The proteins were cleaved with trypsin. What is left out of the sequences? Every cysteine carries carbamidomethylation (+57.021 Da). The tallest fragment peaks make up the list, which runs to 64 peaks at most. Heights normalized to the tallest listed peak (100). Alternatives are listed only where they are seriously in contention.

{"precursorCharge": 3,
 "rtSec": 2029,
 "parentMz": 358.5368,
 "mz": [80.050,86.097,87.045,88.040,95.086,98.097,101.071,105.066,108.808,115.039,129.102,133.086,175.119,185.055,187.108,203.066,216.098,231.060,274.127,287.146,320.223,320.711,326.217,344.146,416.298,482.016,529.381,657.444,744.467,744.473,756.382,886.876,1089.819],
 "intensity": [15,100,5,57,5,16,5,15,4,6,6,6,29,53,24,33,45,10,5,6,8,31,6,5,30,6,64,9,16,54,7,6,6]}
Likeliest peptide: DDVSQIIKR (near certain)
Modified residues: none
Elemental formula: C45H80N14O16
Monoisotopic mass: 1072.5877 Da
Explained intensity: 71%
Cleavages seen: 6 of 8
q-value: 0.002
Order taken from the database: I7-K8
Fragment assignments: 175.119: y1, 416.298: y3, 529.381: y4, 657.444: y5, 744.473: y6, 231.060: b2, 320.711: y5-NH3++, 88.040: a1, 203.066: a2, 187.108: int. VS, 216.098: int. SQ, 86.097: Imm-L/I, 101.071: Imm-Q